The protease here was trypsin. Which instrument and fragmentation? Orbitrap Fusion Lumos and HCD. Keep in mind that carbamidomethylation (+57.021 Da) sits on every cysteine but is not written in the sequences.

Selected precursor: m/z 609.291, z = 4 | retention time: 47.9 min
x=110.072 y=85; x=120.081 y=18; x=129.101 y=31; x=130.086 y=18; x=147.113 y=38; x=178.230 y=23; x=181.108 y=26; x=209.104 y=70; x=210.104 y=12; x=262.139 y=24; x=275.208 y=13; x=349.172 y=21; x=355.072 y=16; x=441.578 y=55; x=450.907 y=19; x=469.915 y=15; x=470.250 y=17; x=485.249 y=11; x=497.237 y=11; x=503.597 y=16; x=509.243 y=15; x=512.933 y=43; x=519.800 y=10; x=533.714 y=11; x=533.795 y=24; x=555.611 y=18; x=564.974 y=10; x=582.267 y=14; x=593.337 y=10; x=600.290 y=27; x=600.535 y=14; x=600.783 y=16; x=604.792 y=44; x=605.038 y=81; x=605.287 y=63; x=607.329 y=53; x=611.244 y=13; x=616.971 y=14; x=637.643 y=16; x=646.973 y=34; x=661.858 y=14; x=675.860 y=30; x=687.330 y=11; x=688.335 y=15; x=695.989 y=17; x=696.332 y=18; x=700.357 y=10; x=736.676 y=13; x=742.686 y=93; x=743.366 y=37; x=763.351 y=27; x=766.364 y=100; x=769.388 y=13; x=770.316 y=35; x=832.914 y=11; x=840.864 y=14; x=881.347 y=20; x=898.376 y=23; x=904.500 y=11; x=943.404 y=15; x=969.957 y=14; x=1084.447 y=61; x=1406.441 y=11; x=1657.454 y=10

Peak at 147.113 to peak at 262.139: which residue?
The step is 115.026; aspartate (D) has residue mass 115.027 and matches it.

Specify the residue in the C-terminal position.
Residue: lysine (K).

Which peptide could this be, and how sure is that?
* HAYLIRPSQFHGEQCNFSDK - 0.99

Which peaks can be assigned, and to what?
147.113 = y1, 262.139 = y2, 349.172 = y3, 770.316 = y6, 898.376 = y7, 1084.447 = y9, 611.244 = y10(2+), 840.864 = y14(2+), 688.335 = y17(3+), 742.686 = y18(3+), 766.364 = y19(3+), 209.104 = b2, 485.249 = b4, 533.795 = b9(2+), 607.329 = b10(2+), 675.860 = b11(2+), 450.907 = b11(3+), 469.915 = b12(3+), 512.933 = b13(3+), 832.914 = b14(2+), 555.611 = b14(3+), 969.957 = b16(2+), 646.973 = b16(3+), 695.989 = b17(3+), 763.351 = b19(3+), 129.101 = y1-H2O, 130.086 = y1-NH3, 881.347 = y7-NH3, 533.714 = y9-H2O(2+), 181.108 = a2, 604.792 = precursor-H2O(4+), 605.038 = precursor-NH3(4+), 110.072 = immonium H, 120.081 = immonium F, 470.250 = b12(3+) M+1, 605.287 = precursor-NH3(4+) M+1

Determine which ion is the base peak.
Identity of m/z 766.364: y19(3+) - the last 19 residues (AYLIRPSQFHGEQCNFSDK), charge 3+.

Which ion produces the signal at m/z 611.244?
m/z 611.244 is assigned as y10(2+), that is, the last 10 residues (HGEQCNFSDK), charge 2+.

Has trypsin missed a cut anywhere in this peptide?
No, none.